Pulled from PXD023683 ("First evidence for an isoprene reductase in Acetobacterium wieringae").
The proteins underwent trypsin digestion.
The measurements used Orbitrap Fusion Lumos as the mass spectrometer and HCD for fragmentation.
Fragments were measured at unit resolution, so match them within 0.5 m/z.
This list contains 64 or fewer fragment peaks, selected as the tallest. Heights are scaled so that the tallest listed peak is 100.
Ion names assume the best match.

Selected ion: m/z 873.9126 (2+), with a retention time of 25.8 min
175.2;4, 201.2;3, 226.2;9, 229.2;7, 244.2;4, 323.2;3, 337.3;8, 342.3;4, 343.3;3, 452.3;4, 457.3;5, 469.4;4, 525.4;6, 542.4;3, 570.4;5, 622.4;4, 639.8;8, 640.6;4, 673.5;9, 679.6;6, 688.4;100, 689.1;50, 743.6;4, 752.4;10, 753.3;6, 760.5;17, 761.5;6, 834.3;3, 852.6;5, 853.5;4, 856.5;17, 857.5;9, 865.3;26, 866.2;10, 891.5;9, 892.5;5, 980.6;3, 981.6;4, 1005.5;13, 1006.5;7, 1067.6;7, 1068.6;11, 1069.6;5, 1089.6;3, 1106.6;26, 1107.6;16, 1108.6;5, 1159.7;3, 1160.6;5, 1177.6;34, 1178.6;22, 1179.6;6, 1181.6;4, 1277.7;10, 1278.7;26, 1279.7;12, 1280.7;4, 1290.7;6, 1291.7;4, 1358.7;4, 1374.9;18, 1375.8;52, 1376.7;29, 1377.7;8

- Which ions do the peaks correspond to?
  175.2,y1 +R
673.5,y6
760.5,y7 +S
891.5,y8 +M
1005.5,y9 +N
1106.6,y10 +T
1177.6,y11 +A
1290.7,y12 +L
229.2,b2 +VE
343.3,b3 +N
457.3,b4 +N
570.4,b5 +L
856.5,b8 +ATN
1089.6,y10-NH3
1159.7,y11-H2O
201.2,a2
865.3,p-H2O²⁺
761.5,y7 iso1
857.5,b8 iso1
892.5,y8 iso1
1006.5,y9 iso1
1107.6,y10 iso1
1178.6,y11 iso1
1291.7,y12 iso1

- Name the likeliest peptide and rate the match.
  VENNLATNMSGGQQQR
Confidence: secure

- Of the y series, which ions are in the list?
  y1, y6, y7, y8, y9, y10, y11 and y12.